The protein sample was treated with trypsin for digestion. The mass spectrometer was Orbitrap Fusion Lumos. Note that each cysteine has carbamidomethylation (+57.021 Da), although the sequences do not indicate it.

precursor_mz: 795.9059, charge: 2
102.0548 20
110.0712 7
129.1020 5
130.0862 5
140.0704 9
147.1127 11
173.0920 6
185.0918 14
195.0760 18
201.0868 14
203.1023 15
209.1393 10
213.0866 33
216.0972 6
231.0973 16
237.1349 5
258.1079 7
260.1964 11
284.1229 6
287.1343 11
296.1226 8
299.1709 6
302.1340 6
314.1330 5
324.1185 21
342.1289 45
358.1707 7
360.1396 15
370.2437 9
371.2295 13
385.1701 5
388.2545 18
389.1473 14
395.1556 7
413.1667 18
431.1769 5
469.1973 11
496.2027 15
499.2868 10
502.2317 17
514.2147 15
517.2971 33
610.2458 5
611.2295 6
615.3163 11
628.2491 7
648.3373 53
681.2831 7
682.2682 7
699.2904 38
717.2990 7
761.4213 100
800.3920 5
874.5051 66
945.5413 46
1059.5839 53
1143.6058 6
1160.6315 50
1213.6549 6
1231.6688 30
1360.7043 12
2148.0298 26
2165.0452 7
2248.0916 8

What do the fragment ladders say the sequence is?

Precursor m/z 795.9059, charge 2+, neutral mass 1589.797 Da.

The y ladder begins at 19.018 (water plus a proton) and is read from the C-terminus:
y1 147.1127: +128.0949 = K
y2 260.1964: +113.0837 = L/I
y3 388.2545: +128.0581 = Q
y4 517.2971: +129.0426 = E
y5 648.3373: +131.0402 = M
y6 761.4213: +113.0840 = L/I
y7 874.5051: +113.0838 = L/I
y8 945.5413: +71.0362 = A
y9 1059.5839: +114.0426 = N
y10 1160.6315: +101.0476 = T
y11 1231.6688: +71.0373 = A
y12 1360.7043: +129.0355 = E
Last y ion to MH+: 230.10 = a gap consistent with E + T, or M + V

b ions in order from the N-terminus, measured from a proton (1.007):
b2 231.0973: +230.0900 = a gap consistent with E + T, or M + V
b3 360.1396: +129.0423 = E
b4 431.1769: +71.0373 = A
b? 717.2990: +286.1221 = residues left unassigned

The steps fix [230.0900]EATNALLMEQLK, where a mass stands for residues that they leave open. L stands for leucine or isoleucine, which have the same mass.

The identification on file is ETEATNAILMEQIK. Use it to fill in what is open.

The gap of 230.0900 is ET, calculated 230.090.
The peptide's calculated mass is 1589.797 Da.

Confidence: confident, 99%
Identified fragments: 147.1127 is y1, 260.1964 is y2, 388.2545 is y3, 517.2971 is y4, 648.3373 is y5, 761.4213 is y6, 874.5051 is y7, 945.5413 is y8, 1059.5839 is y9, 1160.6315 is y10, 1231.6688 is y11, 1360.7043 is y12, 231.0973 is b2, 360.1396 is b3, 431.1769 is b4, 717.2990 is b7, 129.1020 is y1-H2O, 130.0862 is y1-NH3, 370.2437 is y3-H2O, 371.2295 is y3-NH3, 499.2868 is y4-H2O, 1143.6058 is y10-NH3, 1213.6549 is y11-H2O, 213.0866 is b2-H2O, 342.1289 is b3-H2O, 413.1667 is b4-H2O, 514.2147 is b5-H2O, 699.2904 is b7-H2O, 102.0548 is a1, 203.1023 is a2, 173.0920 is int AT, 201.0868 is int EA, 216.0972 is int TN, 258.1079 is int EQ, 284.1229 is int TEA-H2O, 287.1343 is int ATN, 299.1709 is int NAI, 302.1340 is int TEA, 358.1707 is int ATNA, 389.1473 is int MEQ, 502.2317 is int LMEQ